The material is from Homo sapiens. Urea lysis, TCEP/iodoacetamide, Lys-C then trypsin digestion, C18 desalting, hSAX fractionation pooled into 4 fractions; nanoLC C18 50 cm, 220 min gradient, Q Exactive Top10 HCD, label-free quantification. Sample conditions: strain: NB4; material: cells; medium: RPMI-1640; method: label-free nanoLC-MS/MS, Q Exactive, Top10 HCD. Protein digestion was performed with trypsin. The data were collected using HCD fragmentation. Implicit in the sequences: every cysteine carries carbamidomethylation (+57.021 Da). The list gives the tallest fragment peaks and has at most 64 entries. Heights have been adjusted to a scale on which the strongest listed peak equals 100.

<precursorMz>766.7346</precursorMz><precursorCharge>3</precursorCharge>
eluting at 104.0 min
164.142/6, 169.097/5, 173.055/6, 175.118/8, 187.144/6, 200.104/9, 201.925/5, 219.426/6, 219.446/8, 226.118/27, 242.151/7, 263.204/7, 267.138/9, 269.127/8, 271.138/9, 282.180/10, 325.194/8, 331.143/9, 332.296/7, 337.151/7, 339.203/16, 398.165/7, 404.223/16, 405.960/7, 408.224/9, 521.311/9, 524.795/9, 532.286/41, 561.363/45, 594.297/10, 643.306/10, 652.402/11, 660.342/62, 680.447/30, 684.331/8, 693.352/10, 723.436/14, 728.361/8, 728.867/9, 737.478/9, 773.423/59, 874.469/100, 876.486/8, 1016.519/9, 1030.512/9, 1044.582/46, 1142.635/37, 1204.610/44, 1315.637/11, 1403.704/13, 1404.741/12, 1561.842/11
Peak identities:
175.118: y(1)
404.223: y(3)
532.286: y(4)
660.342: y(5)
773.423: y(6)
874.469: y(7)
1044.582: y(9)
1204.610: y(10)
1403.704: y(12)
173.055: b(1)
398.165: b(3)
643.306: y(5)-NH3
594.297: y(10)-NH3++
1315.637: y(11)-NH3
728.867: y(13)-H2O++
693.352: b(6)-H2O
200.104: int. AQ
226.118: int. PQ
242.151: int. QL
271.138: int. AAQ
331.143: int. CGL
339.203: int. PQL
652.402: int. PQLSLL
Peptide: (carb)-EPQLSLLAAQCGLTLQQTQR
Certainty: confident, 99%
Also possible: none found
Modified residues: carbamylation on the N-terminus
Elemental formula: C96H164N30O33S
Explained intensity: 62%
Precursor neutral mass: 2297.182 Da
Stretches of unproven order: P2-Q3, L4-A8, A9-Q10, G12-L13, T18-Q19